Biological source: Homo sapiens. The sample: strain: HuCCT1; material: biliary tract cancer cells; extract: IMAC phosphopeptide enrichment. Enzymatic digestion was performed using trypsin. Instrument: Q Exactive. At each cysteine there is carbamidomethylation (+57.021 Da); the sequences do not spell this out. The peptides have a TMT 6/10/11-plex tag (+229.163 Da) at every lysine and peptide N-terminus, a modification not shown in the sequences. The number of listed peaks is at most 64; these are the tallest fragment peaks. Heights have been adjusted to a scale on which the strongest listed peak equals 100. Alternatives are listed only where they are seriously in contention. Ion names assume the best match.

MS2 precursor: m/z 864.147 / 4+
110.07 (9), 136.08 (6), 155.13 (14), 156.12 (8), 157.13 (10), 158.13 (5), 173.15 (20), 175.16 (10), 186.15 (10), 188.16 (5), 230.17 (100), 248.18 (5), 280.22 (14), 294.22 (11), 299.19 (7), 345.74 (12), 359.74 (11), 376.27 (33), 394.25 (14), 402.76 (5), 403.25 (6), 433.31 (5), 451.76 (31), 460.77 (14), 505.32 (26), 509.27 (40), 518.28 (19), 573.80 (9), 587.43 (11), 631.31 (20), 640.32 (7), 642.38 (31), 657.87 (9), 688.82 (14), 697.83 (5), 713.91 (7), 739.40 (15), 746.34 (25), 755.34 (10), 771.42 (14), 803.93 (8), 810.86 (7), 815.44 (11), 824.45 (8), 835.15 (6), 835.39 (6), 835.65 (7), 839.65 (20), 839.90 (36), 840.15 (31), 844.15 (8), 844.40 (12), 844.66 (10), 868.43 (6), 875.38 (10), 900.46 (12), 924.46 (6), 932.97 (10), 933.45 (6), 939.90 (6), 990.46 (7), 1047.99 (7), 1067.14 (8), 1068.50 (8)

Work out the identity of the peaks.
376.27 y1
505.32 y2
642.38 y3
771.42 y4
900.46 y5
657.87 y7^2
739.40 y8^2
803.93 y9^2
932.97 y11^2
1047.99 y13^2
587.43 b1
294.22 b1^2
359.74 b2^2
924.46 y11-NH3^2
394.25 b3-H3PO4^2
451.76 b4-H3PO4^2
509.27 b5-H3PO4^2
573.80 b6-H3PO4^2
631.31 b7-H3PO4^2
688.82 b8-H3PO4^2
746.34 b9-H3PO4^2
810.86 b10-H3PO4^2
875.38 b11-H3PO4^2
939.90 b12-H3PO4^2
839.65 p-H3PO4^4
110.07 Imm-H
136.08 Imm-Y
230.17 cleaved tag
839.90 p-H3PO4^4 iso1
840.15 p-H3PO4^4 iso2

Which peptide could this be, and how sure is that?
KMS(ph)DDEDDDEEEYGKEEHEK 0.99

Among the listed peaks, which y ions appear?
y1, y2, y3, y4, y5, y7, y8, y9, y11 and y13.

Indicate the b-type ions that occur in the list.
b1 and b2.